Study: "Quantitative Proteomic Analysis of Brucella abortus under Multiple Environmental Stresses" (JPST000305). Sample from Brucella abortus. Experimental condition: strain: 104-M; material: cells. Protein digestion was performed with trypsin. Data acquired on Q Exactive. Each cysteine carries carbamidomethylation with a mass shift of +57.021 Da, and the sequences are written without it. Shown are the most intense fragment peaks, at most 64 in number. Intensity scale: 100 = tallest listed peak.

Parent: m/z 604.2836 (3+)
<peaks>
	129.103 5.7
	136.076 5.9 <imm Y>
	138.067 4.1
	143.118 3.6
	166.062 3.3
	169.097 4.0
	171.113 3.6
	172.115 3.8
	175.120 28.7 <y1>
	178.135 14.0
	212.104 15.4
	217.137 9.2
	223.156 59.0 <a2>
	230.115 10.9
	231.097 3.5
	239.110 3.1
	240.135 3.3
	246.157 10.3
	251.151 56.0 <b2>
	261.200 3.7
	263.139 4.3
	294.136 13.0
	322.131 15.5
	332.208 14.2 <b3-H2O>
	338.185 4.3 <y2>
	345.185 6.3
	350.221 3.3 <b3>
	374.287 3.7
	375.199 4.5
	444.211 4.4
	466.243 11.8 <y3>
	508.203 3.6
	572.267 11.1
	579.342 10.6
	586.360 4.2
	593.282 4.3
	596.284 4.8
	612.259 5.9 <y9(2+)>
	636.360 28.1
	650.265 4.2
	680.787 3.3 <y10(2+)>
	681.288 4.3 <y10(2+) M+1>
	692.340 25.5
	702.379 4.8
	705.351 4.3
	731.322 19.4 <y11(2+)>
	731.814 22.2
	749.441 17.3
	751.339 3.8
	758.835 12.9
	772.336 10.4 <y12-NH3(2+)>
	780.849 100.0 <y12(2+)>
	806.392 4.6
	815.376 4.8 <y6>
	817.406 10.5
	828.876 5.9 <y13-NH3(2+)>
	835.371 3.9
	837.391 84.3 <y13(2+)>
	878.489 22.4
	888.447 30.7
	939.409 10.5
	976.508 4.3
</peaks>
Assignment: HLVTHYNMTPEQYR with a sodium ion in place of a proton (+21.982 Da) (unlocalised) (confidence 0.90)
Protein match: Transcriptional regulator (BruAb1_0591, Q57EG5)
Protein positions: 93-106